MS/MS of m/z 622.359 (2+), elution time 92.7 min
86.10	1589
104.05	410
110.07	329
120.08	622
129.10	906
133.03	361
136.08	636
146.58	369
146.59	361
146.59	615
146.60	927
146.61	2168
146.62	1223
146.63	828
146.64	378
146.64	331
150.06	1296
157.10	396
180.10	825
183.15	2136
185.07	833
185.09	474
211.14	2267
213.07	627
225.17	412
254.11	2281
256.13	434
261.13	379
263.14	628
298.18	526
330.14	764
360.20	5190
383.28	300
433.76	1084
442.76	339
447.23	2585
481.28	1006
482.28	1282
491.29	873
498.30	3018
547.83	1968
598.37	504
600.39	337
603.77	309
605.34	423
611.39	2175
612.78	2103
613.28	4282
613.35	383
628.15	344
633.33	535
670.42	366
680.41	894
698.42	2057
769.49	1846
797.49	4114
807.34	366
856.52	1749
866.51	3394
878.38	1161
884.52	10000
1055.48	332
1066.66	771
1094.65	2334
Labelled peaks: 86.10 Imm-L/I | 104.05 Imm-M | 150.06 y1 | 157.10 internal-SP-CO | 183.15 internal-PL-CO | 185.09 internal-SP | 211.14 internal-PL | 263.14 y2 | 298.18 internal-SPL | 360.20 y3 | 383.28 b3 | 433.76 b8-H2O++ | 442.76 b8++ | 447.23 y4 | 481.28 b4-NH3 | 482.28 b9-H2O++ | 491.29 b9++ | 498.30 b4 | 547.83 b10++ | 611.39 b5 | 613.35 precursor-H2O++ | 633.33 y6 | 670.42 a6 | 680.41 b6-H2O | 698.42 b6 | 769.49 a7 | 797.49 b7 | 856.52 a8 | 866.51 b8-H2O | 884.52 b8 | 1066.66 a10 | 1094.65 b10
Candidate: RLLDISVSPLM [almost certain, 99%]
Modified residues: none | Chemical formula: C55H98N14O16S | Calculated monoisotopic mass: 1242.7006 Da | Bond coverage: 8 of 10 | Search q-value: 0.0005 | Taxon: Homo sapiens | Neutral mass: 1242.703 Da | Stretches of unproven order: R1-L3

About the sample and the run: The sample was prepared from Homo sapiens. Recorded for this sample: run type: fraction series; strain: SK-N-MC expressing HLA-A*02:01; material: cells; health: Ewing sarcoma; treatment: interferon gamma; dose: 100 IU/mL; time: 24 h; extract: HLA class I peptides (bb7.2 immunoprecipitation); fraction: 4. Note that the peptides were measured with no protease digestion. For these measurements the instrument was Orbitrap Fusion and fragmentation was done by HCD.